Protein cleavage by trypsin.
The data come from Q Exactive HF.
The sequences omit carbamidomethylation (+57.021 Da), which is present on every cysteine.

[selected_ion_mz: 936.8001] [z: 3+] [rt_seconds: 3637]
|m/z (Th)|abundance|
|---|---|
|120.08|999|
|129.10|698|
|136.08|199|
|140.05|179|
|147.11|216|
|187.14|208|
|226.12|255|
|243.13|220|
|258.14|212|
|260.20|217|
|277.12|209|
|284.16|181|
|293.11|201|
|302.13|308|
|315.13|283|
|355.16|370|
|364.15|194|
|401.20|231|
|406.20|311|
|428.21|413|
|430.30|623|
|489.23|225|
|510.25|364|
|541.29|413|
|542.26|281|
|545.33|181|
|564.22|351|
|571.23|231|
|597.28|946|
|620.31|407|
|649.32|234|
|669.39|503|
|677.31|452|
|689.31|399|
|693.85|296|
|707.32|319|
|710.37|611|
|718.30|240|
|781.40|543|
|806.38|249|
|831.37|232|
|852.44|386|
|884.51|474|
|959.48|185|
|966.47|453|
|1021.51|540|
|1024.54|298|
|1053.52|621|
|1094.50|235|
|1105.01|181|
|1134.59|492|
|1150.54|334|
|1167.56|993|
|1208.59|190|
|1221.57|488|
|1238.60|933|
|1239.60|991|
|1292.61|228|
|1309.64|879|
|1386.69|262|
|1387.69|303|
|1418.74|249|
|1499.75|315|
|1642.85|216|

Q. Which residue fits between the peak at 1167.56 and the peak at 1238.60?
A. Difference 71.04, in line with alanine (A) (residue mass 71.04).

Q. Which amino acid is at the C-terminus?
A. Residue: lysine (K).

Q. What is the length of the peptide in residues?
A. It contains 26 residues.

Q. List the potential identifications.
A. LGEQLKPQESEFLAANSNAALSSFEK (0.90)

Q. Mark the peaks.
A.
120.08  F immonium
129.10  y1-H2O
147.11  y1
226.12  int. PQ
258.14  y2-H2O
277.12  int. EF
315.13  int. GEQ
355.16  int. PQE
364.15  int. SEF
406.20  y3-NH3
428.21  b4
510.25  y4
541.29  b5
571.23  int. PQESE
597.28  y5
620.31  b11++
669.39  b6
693.85  b12++
710.37  y6
718.30  int. PQESEF
781.40  y7
852.44  y8
1053.52  y10
1150.54  y11-NH3
1167.56  y11
1221.57  y12-NH3
1238.60  y12
1239.60  b11
1292.61  y13-NH3
1309.64  y13
1386.69  b12
1387.69  b12 isotope

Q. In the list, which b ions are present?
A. b4, b5, b6, b11 and b12.

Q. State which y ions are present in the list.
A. y1, y4, y5, y6, y7, y8, y10, y11, y12 and y13.